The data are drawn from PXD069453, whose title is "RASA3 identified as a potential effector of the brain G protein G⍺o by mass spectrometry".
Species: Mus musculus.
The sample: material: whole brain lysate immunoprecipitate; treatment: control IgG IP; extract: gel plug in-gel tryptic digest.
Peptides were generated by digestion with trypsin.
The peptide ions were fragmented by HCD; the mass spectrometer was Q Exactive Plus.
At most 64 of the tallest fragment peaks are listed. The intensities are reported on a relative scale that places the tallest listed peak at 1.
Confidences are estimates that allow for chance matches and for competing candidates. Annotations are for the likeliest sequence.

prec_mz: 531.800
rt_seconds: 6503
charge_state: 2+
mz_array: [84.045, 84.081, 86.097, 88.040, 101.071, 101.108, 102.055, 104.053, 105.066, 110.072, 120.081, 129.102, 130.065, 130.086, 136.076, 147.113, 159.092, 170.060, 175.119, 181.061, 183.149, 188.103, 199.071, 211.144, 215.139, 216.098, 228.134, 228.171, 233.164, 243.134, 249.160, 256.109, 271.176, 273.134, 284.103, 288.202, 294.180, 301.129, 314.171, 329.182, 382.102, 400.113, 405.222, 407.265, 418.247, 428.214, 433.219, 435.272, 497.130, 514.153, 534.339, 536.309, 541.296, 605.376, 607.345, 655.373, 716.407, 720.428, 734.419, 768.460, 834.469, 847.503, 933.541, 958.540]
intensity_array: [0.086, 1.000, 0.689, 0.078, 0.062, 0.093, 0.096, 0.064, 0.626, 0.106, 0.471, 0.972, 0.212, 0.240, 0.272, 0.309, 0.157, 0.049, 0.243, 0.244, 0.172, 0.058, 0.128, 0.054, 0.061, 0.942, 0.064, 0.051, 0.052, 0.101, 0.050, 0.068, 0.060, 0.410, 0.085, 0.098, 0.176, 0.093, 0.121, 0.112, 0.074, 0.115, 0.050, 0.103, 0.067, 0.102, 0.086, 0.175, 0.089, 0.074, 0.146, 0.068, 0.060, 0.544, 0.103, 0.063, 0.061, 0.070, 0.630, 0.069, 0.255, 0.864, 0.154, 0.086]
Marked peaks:
y1 +R	175.119
y2 +L	288.202
y3 +F	435.272
y4 +V	534.339
y5 +A	605.376
y6 +E	734.419
y7 +L	847.503
b2 +SQ	216.098
b3 +L	329.182
y2-NH3	271.176
y3-NH3	418.247
y6-H2O	716.407
y8-NH3	958.540
b2-NH3	199.071
a2	188.103
int(LE-CO)	215.139
int(LE)	243.134
int(LEA)	314.171
imm. E-H2O	84.045
imm. L/I	86.097
imm. Q	101.071
imm. E	102.055
imm. F	120.081
Hits:
1. SQLEAVFLR (prob. 99%)
PTMs: none
Molecular formula: C48H79N13O14
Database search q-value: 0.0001
From protein: 5'-3' exonuclease PLD3 (Pld3, O35405)
Taxon: Mus musculus
Observed mass: 1061.585 Da
Residues whose order the peaks leave open: S1-Q2
Looks chimeric with: KVNLAELFK (2+), giving y1 147.113, b2 228.171, y2 294.180, y3 407.265, y4 536.309, y5 607.345, b6 655.373, y6 720.428, b7 768.460, y7 834.469, y8 933.541